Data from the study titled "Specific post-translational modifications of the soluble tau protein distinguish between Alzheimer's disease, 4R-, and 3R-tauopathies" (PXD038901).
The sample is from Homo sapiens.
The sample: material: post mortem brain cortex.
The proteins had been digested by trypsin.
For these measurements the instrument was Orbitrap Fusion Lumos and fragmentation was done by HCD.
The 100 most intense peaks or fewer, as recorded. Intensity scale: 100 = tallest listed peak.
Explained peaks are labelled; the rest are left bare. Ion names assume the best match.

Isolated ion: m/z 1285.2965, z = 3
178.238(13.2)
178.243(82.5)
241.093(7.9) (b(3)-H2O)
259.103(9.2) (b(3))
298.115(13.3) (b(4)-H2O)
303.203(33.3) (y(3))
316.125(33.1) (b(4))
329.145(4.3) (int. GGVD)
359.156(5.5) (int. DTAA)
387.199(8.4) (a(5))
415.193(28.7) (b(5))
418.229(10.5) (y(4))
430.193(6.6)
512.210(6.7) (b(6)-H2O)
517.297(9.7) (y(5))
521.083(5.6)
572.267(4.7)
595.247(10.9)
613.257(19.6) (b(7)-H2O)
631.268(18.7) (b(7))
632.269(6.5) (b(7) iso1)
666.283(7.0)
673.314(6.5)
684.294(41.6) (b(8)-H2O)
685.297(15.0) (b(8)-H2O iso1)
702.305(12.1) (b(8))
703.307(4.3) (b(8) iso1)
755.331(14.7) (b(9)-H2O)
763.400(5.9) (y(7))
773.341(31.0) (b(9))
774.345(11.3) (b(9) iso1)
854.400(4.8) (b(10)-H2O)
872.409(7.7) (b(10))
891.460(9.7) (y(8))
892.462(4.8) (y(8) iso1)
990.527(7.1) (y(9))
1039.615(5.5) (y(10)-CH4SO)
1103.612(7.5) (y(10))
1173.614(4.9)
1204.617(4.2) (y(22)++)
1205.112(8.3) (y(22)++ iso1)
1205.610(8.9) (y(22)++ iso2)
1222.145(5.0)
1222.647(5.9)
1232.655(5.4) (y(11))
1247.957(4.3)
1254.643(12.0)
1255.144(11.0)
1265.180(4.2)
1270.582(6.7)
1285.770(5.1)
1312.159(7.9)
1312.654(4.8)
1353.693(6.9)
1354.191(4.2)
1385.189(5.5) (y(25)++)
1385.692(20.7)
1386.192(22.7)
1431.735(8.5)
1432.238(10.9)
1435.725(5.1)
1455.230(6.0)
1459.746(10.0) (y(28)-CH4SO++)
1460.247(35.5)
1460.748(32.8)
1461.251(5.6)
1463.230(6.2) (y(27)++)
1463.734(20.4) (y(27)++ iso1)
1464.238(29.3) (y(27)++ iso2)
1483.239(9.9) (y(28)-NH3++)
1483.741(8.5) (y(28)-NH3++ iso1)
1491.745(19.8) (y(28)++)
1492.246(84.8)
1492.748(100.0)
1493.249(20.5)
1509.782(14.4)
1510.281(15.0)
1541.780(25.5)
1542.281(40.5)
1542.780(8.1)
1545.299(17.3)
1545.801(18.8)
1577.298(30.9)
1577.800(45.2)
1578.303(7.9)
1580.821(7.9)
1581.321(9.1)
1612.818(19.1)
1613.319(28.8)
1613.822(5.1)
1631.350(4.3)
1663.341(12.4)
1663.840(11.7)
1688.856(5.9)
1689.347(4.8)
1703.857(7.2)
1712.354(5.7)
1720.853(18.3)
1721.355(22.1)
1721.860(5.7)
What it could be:
* (+43.01)-GTGGVDTAAVGGVFDVSNADRLGFSEVELVQM(+15.99)VVDGVK	85%
Chemical formula: C165H265N45O59S
Calculated monoisotopic mass: 3852.8840 Da
Precursor error: -4.2 ppm
Backbone bonds with an ion: 18 of 37
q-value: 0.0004